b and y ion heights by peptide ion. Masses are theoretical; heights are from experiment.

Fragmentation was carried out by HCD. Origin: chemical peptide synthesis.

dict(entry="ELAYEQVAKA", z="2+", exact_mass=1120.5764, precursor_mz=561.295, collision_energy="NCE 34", mzs=[218.150,243.134,289.187,314.171,388.255,404.714,516.314,645.357,808.420,879.457,992.541], intensities=[80.0,70.0,70.0,21.0,41.0,7.0,48.0,88.0,84.0,100.0,5.0], assignment=["y2","b2","y3","b3","y4","y7++","y5","y6","y7","y8","y9"])

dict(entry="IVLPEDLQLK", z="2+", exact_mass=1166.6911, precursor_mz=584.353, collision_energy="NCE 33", mzs=[147.113,213.160,260.197,326.244,388.255,421.735,478.277,501.340,616.366,745.409,842.462,955.546,1054.614], intensities=[4.0,97.0,3.0,6.0,4.0,67.0,18.0,8.0,9.0,11.0,100.0,35.0,5.0], assignment=["y1","b2","y2","b3","y3","y7++","y8++","y4","y5","y6","y7","y8","y9"])

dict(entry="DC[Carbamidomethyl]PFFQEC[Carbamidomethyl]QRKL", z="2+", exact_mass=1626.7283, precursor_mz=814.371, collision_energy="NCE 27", mzs=[260.197,276.065,373.118,520.186,554.782,667.254,676.843,704.387,756.858,833.430,961.488,1108.557,1255.625,1352.678], intensities=[2.7,18.9,2.7,8.1,8.1,2.7,100.0,8.1,32.4,13.5,16.2,18.9,5.4,13.5], assignment=["y2","b2","b3","b4","y8++","b5","y10++","y5","y11++","y6","y7","y8","y9","y10"])

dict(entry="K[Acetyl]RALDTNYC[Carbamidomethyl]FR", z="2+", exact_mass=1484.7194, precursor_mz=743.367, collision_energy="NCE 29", mzs=[175.119,322.187,327.214,398.251,482.218,502.762,626.362,645.281,759.324,841.453,860.372,975.399,1004.516,1088.483,1159.520,1164.547,1311.615], intensities=[21.0,3.0,10.0,3.0,3.0,5.0,100.0,3.0,4.0,17.0,98.0,21.0,20.0,12.0,41.0,11.0,12.0], assignment=["y1","y2","b2","b3","y3","b8++","b5","y4","y5","b7","y6","y7","b8","y8","y9","b9","b10"])

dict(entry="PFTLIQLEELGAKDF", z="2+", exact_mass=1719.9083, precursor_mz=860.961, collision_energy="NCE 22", mzs=[245.128,281.113,346.176,409.208,459.260,480.245,537.267,572.344,650.351,688.377,700.403,720.909,738.901,778.422,813.487,908.436,942.529,1021.520,1071.572,1149.579,1184.656,1241.678,1262.663,1312.715,1375.747,1476.794], intensities=[40.0,13.0,40.0,33.0,51.0,15.0,37.0,57.0,17.0,8.0,30.0,15.0,15.0,100.0,22.0,30.0,18.0,30.0,14.0,65.0,15.0,7.0,38.0,23.0,12.0,25.0], assignment=["b2","y2","b3","y3","b4","y4","y5","b5","y6","y12++","b6","b13++","y13++","b14++","b7","y8","b8","y9","b9","y10","b10","b11","y11","b12","y12","y13"])

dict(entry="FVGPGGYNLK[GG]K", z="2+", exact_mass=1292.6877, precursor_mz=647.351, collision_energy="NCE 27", mzs=[147.113,247.144,304.166,389.251,495.772,502.335,524.283,573.817,616.378,779.441,836.462,893.484,990.537,1047.558,1146.627,1147.589], intensities=[5.0,13.0,6.0,5.0,48.0,3.0,100.0,9.0,6.0,6.0,8.0,14.0,16.0,51.0,1.0,3.0], assignment=["y1","b2","b3","y2","y8++","y3","y9++","y10++","y4","y5","y6","y7","y8","y9","y10","b10"])

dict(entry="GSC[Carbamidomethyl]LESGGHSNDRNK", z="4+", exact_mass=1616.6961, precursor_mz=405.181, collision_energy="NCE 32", mzs=[131.081,145.061,147.113,290.811,305.091,328.825,357.836,367.183,417.257,435.712,464.223,492.734,536.250,600.771,646.327,657.313,733.359,984.461], intensities=[5.0,25.0,28.0,3.0,10.0,9.0,12.0,11.0,13.0,32.0,18.0,39.0,100.0,73.0,21.0,6.0,59.0,3.0], assignment=["y2++","b2","y1","y7+++","b3","y9+++","y10+++","y6++","y3","y7++","y8++","y9++","y10++","y11++","y5","y12++","y6","y9"])

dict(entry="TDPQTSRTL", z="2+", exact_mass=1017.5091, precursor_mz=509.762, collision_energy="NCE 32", mzs=[132.102,217.082,233.150,353.198,389.251,401.725,459.238,476.283,577.330,705.389,802.442], intensities=[2.0,10.0,2.0,1.0,1.0,100.0,1.0,9.0,54.0,32.0,42.0], assignment=["y1","b2","y2","y6++","y3","y7++","y8++","y4","y5","y6","y7"])

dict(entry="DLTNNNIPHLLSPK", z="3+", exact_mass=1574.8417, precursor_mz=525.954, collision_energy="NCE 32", mzs=[147.113,229.118,244.166,330.166,331.198,347.716,396.242,444.282,452.784,557.366,566.827,623.849,674.373,694.425,791.477,904.561,1018.604,1132.647], intensities=[4.1,21.6,17.6,2.7,16.2,4.1,17.6,6.8,2.7,9.5,6.8,9.5,12.2,8.1,100.0,5.4,5.4,4.1], assignment=["y1","b2","y2","b3","y3","y6++","y7++","y4","y8++","y5","y10++","y11++","y12++","y6","y7","y8","y9","y10"])

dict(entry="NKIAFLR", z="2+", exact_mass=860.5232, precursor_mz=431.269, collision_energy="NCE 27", mzs=[175.119,243.145,288.203,356.229,374.247,427.266,435.271,506.309,619.393,747.488], intensities=[7.0,23.0,2.0,19.0,13.0,2.0,9.0,81.0,100.0,2.0], assignment=["y1","b2","y2","b3","y6++","b4","y3","y4","y5","y6"])